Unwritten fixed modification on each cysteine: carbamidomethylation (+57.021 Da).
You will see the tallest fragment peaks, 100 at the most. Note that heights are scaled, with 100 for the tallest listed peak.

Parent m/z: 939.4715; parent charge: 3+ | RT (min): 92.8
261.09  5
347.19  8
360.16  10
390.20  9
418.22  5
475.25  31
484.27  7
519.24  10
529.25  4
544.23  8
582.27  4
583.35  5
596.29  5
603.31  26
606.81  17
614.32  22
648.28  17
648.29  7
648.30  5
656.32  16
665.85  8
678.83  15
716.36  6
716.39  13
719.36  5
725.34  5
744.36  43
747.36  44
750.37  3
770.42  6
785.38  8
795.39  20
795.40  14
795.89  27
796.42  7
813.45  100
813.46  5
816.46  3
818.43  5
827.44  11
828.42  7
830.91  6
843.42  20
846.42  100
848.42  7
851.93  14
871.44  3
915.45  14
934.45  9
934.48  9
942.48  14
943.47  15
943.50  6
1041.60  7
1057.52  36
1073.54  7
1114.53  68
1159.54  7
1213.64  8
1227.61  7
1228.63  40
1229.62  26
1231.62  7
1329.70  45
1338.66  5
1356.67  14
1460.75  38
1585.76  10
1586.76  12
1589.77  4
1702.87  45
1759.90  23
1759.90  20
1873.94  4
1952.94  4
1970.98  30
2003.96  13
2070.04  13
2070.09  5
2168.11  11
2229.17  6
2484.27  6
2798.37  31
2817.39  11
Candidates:
  LFEEEVVSPTVVMELGDEPLQGAEAK 0.99
PTMs: none
Elemental formula: C124H198N28O44S
Calculated mass: 2815.3837 Da
Precursor mass error: +3.2 ppm
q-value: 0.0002
Precursor neutral mass: 2815.393 Da
Fragment annotation: ME internal (261.09), y3 (347.19), VME internal (360.16), b3 (390.20), y4 (418.22), y5 (475.25), b4 (519.24), y6 (603.31), y12^2+ (614.32), b5 (648.29), y13^2+ (678.83), y7 (716.39), a6 (719.36), y14^2+ (744.36), b6 (747.36), y15-NH3^2+ (785.38), y8-NH3 (796.42), y8 (813.45), a7 (818.43), b7-H2O (828.42), y16^2+ (843.42), b7 (846.42), b8-H2O (915.45), y9 (942.48), y10 (1057.52), y11 (1114.53), y12 (1227.61), b12 (1329.70), y13-H2O (1338.66), y13 (1356.67), b13 (1460.75), y15 (1586.76), b14 (1589.77), b15 (1702.87), b16 (1759.90), y19-H2O (1952.94), y19 (1970.98), b18 (2003.96), y20 (2070.04)

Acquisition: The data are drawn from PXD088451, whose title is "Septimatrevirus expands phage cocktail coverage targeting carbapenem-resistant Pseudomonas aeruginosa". Proteolysis was carried out with trypsin. Mass spectrometer used: timsTOF HT.